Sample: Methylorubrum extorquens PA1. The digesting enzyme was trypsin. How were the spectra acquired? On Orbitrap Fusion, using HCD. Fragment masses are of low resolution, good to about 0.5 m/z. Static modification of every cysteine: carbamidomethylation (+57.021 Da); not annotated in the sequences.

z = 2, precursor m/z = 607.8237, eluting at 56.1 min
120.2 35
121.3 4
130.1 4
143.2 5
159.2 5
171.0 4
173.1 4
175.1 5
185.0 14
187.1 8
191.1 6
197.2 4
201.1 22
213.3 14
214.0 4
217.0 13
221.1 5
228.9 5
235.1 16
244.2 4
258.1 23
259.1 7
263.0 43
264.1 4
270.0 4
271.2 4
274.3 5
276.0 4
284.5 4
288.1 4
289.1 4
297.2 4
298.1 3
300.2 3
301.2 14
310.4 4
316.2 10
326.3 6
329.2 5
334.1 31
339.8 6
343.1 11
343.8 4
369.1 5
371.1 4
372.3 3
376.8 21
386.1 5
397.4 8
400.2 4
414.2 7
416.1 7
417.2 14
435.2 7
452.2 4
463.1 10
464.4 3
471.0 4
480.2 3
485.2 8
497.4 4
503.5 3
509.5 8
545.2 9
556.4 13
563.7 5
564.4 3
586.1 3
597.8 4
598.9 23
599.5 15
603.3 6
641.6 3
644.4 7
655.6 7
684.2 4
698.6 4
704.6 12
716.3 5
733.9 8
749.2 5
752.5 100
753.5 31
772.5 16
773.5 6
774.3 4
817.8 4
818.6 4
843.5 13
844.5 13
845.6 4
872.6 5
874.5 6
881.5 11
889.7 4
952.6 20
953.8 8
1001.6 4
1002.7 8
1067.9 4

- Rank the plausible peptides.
  FDAEPVAALGPK, probability 99%

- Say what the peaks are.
  752.5 y8; 263.0 b2; 753.5 y8 isotope; 334.1 b3; 598.9 prec-H2O++; 376.8 y8++; 952.6 y10; 235.1 a2; 301.2 y3; 556.4 y6; 881.5 y9; 316.2 b3-H2O; 463.1 b4; 485.2 y5; 953.8 y10 isotope; 397.4 y4-NH3; 435.2 a4; 414.2 y4; 130.1 y1-NH3; 244.2 y2

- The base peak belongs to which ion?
  The identity of the m/z 752.5 peak is y8: the last 8 residues (PVAALGPK), charge 1+.

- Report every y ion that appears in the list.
  y2, y3, y4, y5, y6, y8, y9 and y10.

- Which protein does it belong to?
  Hsp33-like chaperonin (TK0001_3923, A0A2N9AT57), residues 107 to 118; number of other genes with the same peptide: 2.